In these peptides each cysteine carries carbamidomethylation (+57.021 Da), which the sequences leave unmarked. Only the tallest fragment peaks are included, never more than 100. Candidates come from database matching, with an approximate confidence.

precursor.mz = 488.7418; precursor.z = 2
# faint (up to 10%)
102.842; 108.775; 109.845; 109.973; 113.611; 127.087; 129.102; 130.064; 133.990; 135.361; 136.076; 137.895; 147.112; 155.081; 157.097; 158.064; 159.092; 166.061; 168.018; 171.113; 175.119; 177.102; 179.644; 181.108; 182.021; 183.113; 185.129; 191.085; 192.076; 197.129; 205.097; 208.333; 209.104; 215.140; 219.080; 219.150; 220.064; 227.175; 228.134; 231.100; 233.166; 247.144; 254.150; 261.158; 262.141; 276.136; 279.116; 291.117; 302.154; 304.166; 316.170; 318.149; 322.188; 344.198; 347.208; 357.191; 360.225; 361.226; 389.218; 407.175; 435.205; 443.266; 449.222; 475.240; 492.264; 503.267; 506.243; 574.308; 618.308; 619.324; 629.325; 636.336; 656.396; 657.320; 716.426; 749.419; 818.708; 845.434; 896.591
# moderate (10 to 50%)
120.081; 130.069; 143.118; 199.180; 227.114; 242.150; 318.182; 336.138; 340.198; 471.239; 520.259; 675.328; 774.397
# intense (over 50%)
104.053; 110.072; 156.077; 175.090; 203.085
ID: MAVGFMLAH
Estimated confidence: firm, 99%
Error: +2.1 ppm | Share of listed intensity explained: 73% | Residues the ladder does not order: none
Fragment matches:
| m/z | ion |
|---|---|
| 104.05 | immonium M |
| 110.07 | immonium H |
| 120.08 | immonium F |
| 129.10 | int VG-CO |
| 143.12 | int AV-CO |
| 156.08 | y1 |
| 157.10 | int VG |
| 171.11 | int AV |
| 175.09 | a2 |
| 177.10 | int GF-CO |
| 185.13 | int LA |
| 203.09 | b2 |
| 205.10 | int GF |
| 209.10 | y2-H2O |
| 227.11 | y2 |
| 228.13 | int AVG |
| 279.12 | int FM |
| 302.15 | b3 |
| 304.17 | int VGF |
| 316.17 | int MLA |
| 322.19 | y3-H2O |
| 336.14 | int GFM |
| 340.20 | y3 |
| 435.21 | int VGFM |
| 449.22 | int GFML |
| 471.24 | y4 |
| 506.24 | b5 |
| 618.31 | y5 |
| 675.33 | y6 |
| 774.40 | y7 |
| 845.43 | y8 |

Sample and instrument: The sample was obtained from Homo sapiens. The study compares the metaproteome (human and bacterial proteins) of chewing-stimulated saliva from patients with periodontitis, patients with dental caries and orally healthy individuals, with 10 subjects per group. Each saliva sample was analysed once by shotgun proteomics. Recorded for this sample: material: stimulated saliva; extract: LysC and trypsin digest; method: nano-LC C18 reversed phase, Q Exactive HF, top12 DDA HCD. MS/MS fragmentation: HCD.